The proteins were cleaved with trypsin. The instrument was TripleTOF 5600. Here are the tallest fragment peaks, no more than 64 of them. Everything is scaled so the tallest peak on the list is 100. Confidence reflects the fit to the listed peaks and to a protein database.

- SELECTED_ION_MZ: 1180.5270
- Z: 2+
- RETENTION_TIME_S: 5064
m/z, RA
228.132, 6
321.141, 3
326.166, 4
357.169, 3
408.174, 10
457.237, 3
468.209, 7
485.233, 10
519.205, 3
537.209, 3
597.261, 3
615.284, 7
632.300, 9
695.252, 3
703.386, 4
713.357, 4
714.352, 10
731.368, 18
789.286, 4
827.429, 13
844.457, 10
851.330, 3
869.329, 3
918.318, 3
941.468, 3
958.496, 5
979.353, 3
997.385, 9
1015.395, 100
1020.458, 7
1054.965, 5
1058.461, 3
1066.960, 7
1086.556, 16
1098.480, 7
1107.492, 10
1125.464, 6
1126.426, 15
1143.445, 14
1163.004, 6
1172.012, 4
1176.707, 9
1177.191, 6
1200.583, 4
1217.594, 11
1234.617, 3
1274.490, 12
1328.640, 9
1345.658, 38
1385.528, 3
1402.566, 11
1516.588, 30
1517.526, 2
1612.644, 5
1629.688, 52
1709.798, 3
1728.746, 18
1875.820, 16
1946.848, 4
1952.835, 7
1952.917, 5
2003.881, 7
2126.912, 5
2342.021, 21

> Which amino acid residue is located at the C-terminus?
Glutamine, symbol Q.

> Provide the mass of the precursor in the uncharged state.
2359.039 Da; that is (m/z − 1.00728) times 2.

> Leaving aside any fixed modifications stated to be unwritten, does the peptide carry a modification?
No, nothing to report.

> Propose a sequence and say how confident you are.
1) NLEGAFVLNQMQPEHDESSSQ	0.99

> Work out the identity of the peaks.
  1015.40 y9
  1629.69 y14
  1345.66 b12
  1516.59 y13
  1728.75 y15
  731.37 b7
  1875.82 y16
  1086.56 b10
  1126.43 y10-NH3
  1143.45 y10
  827.43 b8-NH3
  1274.49 y11
  1217.59 b11
  1402.57 y12
  844.46 b8
  408.17 y4
  1107.49 b20++
  485.23 b5
  714.35 b7-NH3
  1328.64 b12-NH3
  632.30 b6
  997.39 y9-H2O
  1020.46 b18++
  468.21 b5-NH3
  2003.88 y18
  1066.96 y19++
  1098.48 b20-H2O++
  615.28 b6-NH3
  1125.46 y10-H2O
  228.13 b2
  2126.91 b19
  1054.97 b19-H2O++
  1952.92 b17
  1612.64 y14-NH3
  958.50 b9
  1200.58 b11-NH3
  1172.01 p-NH3++
  713.36 b7-H2O
  789.29 y7
  1946.85 y17
  321.14 y3
  537.21 y5
  519.21 y5-H2O
  941.47 b9-NH3
  1058.46 y19-NH3++
  457.24 a5
  1385.53 y12-NH3

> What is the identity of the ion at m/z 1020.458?
You are looking at b18++ at m/z 1020.458, which corresponds to the first 18 residues (NLEGAFVLNQMQPEHDES), charge 2+.

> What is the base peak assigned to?
The signal at m/z 1015.395 corresponds to y9, namely the last 9 residues (PEHDESSSQ), charge 1+.

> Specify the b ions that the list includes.
b2, b5, b6, b7, b8, b9, b10, b11, b12, b17, b18, b19 and b20.

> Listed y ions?
y3, y4, y5, y7, y9, y10, y11, y12, y13, y14, y15, y16, y17, y18 and y19.